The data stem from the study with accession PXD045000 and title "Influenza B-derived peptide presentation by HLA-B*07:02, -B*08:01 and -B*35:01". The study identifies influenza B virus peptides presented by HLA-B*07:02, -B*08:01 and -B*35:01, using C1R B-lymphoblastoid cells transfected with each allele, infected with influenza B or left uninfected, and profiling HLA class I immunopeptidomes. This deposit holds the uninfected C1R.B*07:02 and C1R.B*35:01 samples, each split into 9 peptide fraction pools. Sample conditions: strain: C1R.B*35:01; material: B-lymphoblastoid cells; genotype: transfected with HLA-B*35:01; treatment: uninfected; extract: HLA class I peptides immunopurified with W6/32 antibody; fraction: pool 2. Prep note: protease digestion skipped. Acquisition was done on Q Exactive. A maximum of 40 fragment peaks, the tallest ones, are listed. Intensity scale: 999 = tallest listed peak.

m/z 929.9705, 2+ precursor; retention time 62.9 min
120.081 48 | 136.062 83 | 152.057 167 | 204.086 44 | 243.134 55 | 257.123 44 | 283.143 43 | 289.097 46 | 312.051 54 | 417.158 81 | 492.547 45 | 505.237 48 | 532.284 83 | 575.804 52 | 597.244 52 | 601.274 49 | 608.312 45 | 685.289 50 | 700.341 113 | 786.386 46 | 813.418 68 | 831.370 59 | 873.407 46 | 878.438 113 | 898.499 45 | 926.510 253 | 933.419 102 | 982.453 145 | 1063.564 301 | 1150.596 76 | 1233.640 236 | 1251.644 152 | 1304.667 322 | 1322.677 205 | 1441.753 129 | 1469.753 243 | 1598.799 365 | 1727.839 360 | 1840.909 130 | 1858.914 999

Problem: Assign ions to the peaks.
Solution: 120.081 = Imm-F, 243.134 = y2-H2O, 532.284 = b9(2+), 575.804 = b10(2+), 700.341 = b6, 813.418 = b7, 926.510 = b8, 933.419 = y8, 1063.564 = b9, 1150.596 = b10, 1233.640 = b11-H2O, 1251.644 = b11, 1304.667 = b12-H2O, 1322.677 = b12, 1441.753 = a13, 1469.753 = b13, 1598.799 = b14, 1727.839 = b15

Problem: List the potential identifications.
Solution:
1) SNNRLDLLHSTAFEEL (very strong, 99%)